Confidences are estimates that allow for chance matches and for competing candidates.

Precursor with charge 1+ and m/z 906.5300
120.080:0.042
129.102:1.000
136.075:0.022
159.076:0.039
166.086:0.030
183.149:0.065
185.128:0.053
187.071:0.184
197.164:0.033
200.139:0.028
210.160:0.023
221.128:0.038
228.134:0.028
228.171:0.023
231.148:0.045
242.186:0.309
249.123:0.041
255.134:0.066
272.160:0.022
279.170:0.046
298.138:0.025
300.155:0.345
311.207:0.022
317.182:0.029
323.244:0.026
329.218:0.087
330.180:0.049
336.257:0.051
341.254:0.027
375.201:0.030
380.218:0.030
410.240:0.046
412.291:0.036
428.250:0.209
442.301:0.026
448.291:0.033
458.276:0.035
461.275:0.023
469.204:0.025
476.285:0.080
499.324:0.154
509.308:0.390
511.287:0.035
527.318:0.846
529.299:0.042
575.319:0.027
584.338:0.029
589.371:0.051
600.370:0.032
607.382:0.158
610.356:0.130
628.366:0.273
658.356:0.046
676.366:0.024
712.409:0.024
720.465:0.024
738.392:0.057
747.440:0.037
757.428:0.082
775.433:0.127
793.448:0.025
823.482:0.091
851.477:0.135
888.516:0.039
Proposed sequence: DALKVTFL
Confidence in the match: 0.99
Mods: none; Explained intensity: 65%; Backbone bonds with an ion: 6 of 7; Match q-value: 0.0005; Precursor neutral mass: 905.523 Da
Peak annotations: 527.318 b5; 509.308 b5-H2O; 300.155 b3; 242.186 int LK; 628.366 b6; 428.250 b4; 187.071 b2; 607.382 y5; 499.324 a5; 610.356 b6-H2O; 775.433 b7; 329.218 int KVT; 757.428 b7-H2O; 476.285 int KVTF; 185.128 int AL; 589.371 y5-H2O; 279.170 y2; 410.240 b4-H2O; 120.080 imm. F; 249.123 int TF; 159.076 a2; 888.516 prec-H2O; 221.128 int TF-CO; 747.440 a7; 412.291 int ALKV; 600.370 a6; 380.218 y3; 341.254 int LKV; 442.301 int LKVT; 720.465 y6; 228.171 int KV; 461.275 y4-H2O; 272.160 a3; 311.207 int KVT-H2O

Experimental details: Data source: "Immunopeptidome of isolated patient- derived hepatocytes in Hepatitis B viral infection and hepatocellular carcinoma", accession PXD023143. Organism(s): Homo sapiens. Conditions of this sample: extract: HLA-I bound peptides (immunoprecipitation). The experiment did not involve protease digestion of the sample. Fragment spectra were generated by HCD and measured on Orbitrap Fusion Lumos.